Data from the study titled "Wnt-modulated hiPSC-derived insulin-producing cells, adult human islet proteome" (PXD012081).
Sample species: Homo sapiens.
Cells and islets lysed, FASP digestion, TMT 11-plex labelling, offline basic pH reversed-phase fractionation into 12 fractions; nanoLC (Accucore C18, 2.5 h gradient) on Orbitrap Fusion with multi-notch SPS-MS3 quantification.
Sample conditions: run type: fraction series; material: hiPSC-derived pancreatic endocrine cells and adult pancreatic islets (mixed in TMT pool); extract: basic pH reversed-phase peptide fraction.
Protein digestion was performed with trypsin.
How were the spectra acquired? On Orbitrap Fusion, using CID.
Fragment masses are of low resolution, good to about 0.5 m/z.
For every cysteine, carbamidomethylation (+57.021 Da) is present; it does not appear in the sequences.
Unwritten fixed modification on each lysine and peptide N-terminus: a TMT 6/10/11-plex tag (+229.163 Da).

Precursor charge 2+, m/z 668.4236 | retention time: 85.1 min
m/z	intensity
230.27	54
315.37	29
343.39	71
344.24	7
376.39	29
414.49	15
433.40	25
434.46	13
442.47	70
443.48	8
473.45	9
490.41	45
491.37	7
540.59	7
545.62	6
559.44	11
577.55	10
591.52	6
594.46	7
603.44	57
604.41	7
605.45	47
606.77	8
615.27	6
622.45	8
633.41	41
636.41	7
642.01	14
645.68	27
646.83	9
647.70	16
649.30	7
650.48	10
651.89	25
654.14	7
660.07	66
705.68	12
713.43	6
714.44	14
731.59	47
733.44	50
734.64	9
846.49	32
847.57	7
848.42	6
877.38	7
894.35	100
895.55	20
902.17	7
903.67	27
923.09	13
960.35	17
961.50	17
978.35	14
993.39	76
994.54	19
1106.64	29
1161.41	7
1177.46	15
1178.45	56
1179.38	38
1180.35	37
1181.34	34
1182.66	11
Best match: LVYQLNK (very strong, 99%)
Modified residues: only the fixed ones
Monoisotopic mass: 1334.8328 Da
Protein match: Protein mab-21-like 2 (MAB21L2, Q9Y586)
Residues: 8-14
Species: Homo sapiens
Neutral mass: 1334.833 Da
Residues the ladder does not order: none
Peak annotations:
230.27	54	?
315.37	29	a1
343.39	71	b1
344.24	7	?
376.39	29	y1
414.49	15	a2
433.40	25	?
434.46	13	?
442.47	70	b2
443.48	8	b2 iso1
473.45	9	y2-NH3
490.41	45	y2
491.37	7	y2 iso1
540.59	7	?
545.62	6	?
559.44	11	?
577.55	10	a3
591.52	6	?
594.46	7	?
603.44	57	y3
604.41	7	y3 iso1
605.45	47	b3
606.77	8	?
615.27	6	?
622.45	8	?
633.41	41	?
636.41	7	?
642.01	14	?
645.68	27	?
646.83	9	?
647.70	16	?
649.30	7	?
650.48	10	?
651.89	25	?
654.14	7	?
660.07	66	?
705.68	12	?
713.43	6	y4-H2O
714.44	14	y4-NH3
731.59	47	y4
733.44	50	b4
734.64	9	b4 iso1
846.49	32	b5
847.57	7	b5 iso1
848.42	6	?
877.38	7	?
894.35	100	y5
895.55	20	?
902.17	7	?
903.67	27	?
923.09	13	?
960.35	17	?
961.50	17	?
978.35	14	?
993.39	76	y6
994.54	19	y6 iso1
1106.64	29	?
1161.41	7	?
1177.46	15	?
1178.45	56	?
1179.38	38	?
1180.35	37	?
1181.34	34	?
1182.66	11	?